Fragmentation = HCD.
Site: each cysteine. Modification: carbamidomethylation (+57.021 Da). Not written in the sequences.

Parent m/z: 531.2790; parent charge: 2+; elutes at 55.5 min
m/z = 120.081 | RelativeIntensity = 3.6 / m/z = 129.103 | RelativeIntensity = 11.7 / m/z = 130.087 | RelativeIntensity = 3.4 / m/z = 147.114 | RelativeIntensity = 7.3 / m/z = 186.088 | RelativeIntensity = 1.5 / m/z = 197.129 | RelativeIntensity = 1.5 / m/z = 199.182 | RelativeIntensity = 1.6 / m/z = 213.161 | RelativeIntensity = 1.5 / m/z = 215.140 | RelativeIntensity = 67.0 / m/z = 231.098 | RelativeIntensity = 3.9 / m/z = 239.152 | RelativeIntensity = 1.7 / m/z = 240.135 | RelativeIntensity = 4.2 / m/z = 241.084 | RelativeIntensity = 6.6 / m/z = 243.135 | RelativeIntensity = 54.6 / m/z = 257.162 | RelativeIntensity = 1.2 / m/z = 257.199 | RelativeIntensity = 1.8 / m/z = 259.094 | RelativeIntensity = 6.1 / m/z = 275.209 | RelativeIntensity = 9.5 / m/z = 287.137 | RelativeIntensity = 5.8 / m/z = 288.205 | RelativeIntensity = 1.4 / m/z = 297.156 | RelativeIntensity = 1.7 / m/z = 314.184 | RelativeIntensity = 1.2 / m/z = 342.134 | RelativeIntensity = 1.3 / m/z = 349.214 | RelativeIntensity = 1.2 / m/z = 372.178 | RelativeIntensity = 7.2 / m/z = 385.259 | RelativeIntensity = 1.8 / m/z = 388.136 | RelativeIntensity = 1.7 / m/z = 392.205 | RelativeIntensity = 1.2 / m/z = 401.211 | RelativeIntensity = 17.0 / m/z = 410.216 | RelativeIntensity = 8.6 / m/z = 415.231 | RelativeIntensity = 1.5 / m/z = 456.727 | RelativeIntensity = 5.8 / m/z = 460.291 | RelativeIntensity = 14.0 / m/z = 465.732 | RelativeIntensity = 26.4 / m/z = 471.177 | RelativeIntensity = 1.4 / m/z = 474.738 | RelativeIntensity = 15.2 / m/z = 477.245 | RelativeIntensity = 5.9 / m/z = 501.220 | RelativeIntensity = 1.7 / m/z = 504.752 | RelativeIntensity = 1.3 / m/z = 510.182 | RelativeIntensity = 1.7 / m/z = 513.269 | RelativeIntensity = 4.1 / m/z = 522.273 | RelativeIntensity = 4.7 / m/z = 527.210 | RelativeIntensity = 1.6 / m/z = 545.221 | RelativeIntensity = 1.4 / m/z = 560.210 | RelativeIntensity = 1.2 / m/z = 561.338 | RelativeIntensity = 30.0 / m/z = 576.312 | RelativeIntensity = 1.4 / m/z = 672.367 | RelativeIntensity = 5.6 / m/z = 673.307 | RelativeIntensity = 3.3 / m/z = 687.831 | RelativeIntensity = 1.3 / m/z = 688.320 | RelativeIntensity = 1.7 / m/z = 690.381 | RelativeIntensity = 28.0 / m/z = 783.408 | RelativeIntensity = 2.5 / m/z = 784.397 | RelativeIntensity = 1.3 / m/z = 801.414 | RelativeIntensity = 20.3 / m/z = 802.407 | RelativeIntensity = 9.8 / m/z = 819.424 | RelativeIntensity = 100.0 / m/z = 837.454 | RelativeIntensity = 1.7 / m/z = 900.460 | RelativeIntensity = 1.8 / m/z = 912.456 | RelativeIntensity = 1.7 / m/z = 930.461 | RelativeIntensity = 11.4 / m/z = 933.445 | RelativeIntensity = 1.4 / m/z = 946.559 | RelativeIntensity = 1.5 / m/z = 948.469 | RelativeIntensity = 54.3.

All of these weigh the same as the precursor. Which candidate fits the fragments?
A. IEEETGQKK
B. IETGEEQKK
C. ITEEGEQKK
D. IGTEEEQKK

The answer is A, IEEETGQKK. Matches among the b and y ions: 12 for A, 7 for B, 5 for C and 4 for D.

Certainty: secure
Assignments: y(1) +K = 147.114, y(2) +K = 275.209, y(4) +GQ = 460.291, y(5) +T = 561.338, y(6) +E = 690.381, y(7) +E = 819.424, y(7)^2 = 410.216, y(8) +E = 948.469, y(8)^2 = 474.738, b(2) +IE = 243.135, b(3) +E = 372.178, b(4) +E = 501.220, y(1)-H2O = 129.103, y(1)-NH3 = 130.087, y(2)-H2O = 257.199, y(3)-H2O = 385.259, y(6)-H2O = 672.367, y(7)-H2O = 801.414, y(7)-H2O^2 = 401.211, y(8)-H2O = 930.461, y(8)-H2O^2 = 465.732, a(2) = 215.140, precursor-H2O^2 = 522.273, int. GQ = 186.088, int. ET = 231.098, int. EE-H2O = 241.084, int. QK = 257.162, int. EE = 259.094, int. TGQ = 287.137, int. GQK = 314.184, int. EEE = 388.136, int. TGQK = 415.231